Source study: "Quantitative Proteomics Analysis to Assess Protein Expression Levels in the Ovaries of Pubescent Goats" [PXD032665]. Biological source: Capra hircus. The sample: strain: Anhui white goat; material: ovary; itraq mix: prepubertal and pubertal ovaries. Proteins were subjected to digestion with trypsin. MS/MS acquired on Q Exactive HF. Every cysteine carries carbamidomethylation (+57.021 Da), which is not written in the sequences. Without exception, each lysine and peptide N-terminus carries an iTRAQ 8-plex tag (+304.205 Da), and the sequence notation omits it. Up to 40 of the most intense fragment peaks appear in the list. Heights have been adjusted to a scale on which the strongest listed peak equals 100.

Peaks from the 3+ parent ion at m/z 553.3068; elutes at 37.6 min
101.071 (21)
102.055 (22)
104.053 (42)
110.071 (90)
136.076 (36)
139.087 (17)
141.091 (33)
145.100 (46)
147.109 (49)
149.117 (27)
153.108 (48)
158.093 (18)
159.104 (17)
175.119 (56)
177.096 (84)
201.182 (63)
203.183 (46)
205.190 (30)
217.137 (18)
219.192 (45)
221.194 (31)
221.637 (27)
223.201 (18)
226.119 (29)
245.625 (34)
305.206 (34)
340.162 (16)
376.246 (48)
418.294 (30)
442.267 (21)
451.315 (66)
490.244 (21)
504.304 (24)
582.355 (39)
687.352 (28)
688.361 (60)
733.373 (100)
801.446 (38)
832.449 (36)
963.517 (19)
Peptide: AQNDVMLMK [99%]
Molecular formula: C57[13C]14H124N18[15N]2O20S2 | Precursor mass error: -10.1 ppm | Share of listed intensity explained: 22% | Bonds covered: 5 of 8 | Residues the ladder does not order: N3-D4, V5-L7
Assignments:
101.071 (21) <Imm-Q>
102.055 (22) <?>
104.053 (42) <Imm-M>
110.071 (90) <?>
136.076 (36) <?>
139.087 (17) <?>
141.091 (33) <?>
145.100 (46) <?>
147.109 (49) <?>
149.117 (27) <?>
153.108 (48) <?>
158.093 (18) <?>
159.104 (17) <?>
175.119 (56) <?>
177.096 (84) <?>
201.182 (63) <?>
203.183 (46) <?>
205.190 (30) <?>
217.137 (18) <?>
219.192 (45) <?>
221.194 (31) <?>
221.637 (27) <?>
223.201 (18) <?>
226.119 (29) <?>
245.625 (34) <?>
305.206 (34) <?>
340.162 (16) <?>
376.246 (48) <b1>
418.294 (30) <?>
442.267 (21) <?>
451.315 (66) <y1>
490.244 (21) <?>
504.304 (24) <b2>
582.355 (39) <y2>
687.352 (28) <?>
688.361 (60) <?>
733.373 (100) <b4>
801.446 (38) <?>
832.449 (36) <?>
963.517 (19) <?>